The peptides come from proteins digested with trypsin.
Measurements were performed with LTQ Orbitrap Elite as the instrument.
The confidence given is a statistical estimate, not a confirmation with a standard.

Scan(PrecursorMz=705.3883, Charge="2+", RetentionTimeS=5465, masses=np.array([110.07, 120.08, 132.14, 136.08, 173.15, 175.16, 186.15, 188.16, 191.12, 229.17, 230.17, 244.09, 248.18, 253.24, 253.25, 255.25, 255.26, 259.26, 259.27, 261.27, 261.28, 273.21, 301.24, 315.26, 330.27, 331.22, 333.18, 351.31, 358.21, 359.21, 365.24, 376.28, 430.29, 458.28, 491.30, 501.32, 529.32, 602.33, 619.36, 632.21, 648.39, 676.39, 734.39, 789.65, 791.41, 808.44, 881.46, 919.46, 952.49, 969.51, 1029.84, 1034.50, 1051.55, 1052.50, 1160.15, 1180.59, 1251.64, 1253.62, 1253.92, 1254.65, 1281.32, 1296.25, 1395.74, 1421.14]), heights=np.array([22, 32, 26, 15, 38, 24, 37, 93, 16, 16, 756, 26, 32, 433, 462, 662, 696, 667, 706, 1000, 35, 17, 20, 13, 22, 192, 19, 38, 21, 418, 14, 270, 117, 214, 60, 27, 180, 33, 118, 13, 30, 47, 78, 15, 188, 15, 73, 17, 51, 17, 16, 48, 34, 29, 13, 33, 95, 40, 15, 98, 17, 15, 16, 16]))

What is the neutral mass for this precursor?
The neutral mass is 1408.762 Da, from (m/z − 1.00728) × 2.

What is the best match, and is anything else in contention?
{"(tmt)-EVAFDQDK(tmt)": 0.99}

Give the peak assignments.
intact tag	230.17
b1	359.21
y1	376.28
b2	458.28
a1	331.22
b5	791.41
b3	529.32
y3	619.36
a2	430.29
y4	734.39
y5	881.46
y2	491.30
y6	952.49
b7	1034.50
b4	676.39
y3-NH3	602.33
imm. F	120.08
a4	648.39
a3	501.32
b6	919.46

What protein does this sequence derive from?
Protein disulfide-isomerase (MGAL_10B011470, A0A8B6EJ02), residues 375 to 382; number of other genes with the same peptide: 1.